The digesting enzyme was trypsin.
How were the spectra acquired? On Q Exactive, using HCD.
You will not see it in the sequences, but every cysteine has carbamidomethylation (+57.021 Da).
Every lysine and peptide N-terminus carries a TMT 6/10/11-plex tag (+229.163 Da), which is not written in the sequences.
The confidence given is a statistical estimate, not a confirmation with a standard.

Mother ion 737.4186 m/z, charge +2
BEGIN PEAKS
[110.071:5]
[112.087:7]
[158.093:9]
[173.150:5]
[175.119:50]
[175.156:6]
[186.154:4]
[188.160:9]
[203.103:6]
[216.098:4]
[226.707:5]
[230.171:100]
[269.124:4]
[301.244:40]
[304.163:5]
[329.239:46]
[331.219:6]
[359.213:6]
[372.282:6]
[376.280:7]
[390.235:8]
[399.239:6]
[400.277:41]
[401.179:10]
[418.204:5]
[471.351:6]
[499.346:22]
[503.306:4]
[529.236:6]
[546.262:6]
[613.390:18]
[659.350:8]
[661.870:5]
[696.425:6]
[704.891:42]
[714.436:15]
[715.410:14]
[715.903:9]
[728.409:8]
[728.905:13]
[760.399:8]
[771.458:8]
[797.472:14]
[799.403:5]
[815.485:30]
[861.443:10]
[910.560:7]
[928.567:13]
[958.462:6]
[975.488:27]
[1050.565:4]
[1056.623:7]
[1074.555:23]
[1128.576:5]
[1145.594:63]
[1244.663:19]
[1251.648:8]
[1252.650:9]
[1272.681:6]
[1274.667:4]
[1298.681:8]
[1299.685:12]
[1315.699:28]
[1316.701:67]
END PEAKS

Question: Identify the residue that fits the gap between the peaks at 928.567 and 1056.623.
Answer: The residue matching the gap of 128.056 is glutamine (Q), residue mass 128.059.

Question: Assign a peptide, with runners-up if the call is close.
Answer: VAVNTTIQNER
Confidence: very high, 99%

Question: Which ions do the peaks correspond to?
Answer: imm. R-NH3 112.09; y1-NH3 158.09; y1 175.12; internal TT 203.10; internal NT 216.10; tag ion 230.17; a1 301.24; y2 304.16; b1 329.24; a2 372.28; b2 400.28; y3-NH3 401.18; y3 418.20; a3 471.35; b3 499.35; y4-NH3 529.24; y4 546.26; b4 613.39; y5 659.35; b5-H2O 696.43; b5 714.44; parent-H2O++ 728.41; parent-NH3++ 728.91; y6 760.40; b6-H2O 797.47; b6 815.49; y7 861.44; b7-H2O 910.56; b7 928.57; y8-NH3 958.46; y8 975.49; b8 1056.62; y9 1074.56; y10-NH3 1128.58; y10 1145.59